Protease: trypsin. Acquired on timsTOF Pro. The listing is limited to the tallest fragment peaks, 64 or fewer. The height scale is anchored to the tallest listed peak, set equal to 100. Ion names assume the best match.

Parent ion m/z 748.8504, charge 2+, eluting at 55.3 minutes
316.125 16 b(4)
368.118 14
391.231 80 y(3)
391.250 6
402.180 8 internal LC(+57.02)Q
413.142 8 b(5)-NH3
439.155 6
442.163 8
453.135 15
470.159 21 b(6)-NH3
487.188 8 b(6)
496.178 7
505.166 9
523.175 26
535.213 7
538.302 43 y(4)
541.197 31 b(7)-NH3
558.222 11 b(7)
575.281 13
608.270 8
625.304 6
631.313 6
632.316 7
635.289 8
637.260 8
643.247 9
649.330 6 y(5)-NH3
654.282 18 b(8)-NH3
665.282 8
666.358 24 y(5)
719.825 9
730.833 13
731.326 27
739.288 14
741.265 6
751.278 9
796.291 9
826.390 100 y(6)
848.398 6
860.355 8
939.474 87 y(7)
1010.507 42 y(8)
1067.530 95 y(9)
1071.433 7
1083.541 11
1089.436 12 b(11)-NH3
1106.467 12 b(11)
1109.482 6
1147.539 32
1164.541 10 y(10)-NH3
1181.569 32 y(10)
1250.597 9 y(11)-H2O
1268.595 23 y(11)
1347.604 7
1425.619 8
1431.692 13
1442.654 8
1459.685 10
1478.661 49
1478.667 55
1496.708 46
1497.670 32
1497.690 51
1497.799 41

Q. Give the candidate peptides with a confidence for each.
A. GGNSNGALC(+57.02)QFPFK
Match probability: 99%

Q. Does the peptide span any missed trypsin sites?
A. No missed cleavages.

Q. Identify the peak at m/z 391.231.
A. The ion y(3) gives the peak at m/z 391.231; it corresponds to the last 3 residues (PFK), charge 1+.

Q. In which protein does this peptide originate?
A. Fibronectin (LOC113044581, A0A6P6JME4, Carassius auratus), residues 419 to 432; number of other genes with the same peptide: 31.

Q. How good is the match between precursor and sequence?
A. The error is -1.0 ppm relative to the theoretical m/z of 748.8512.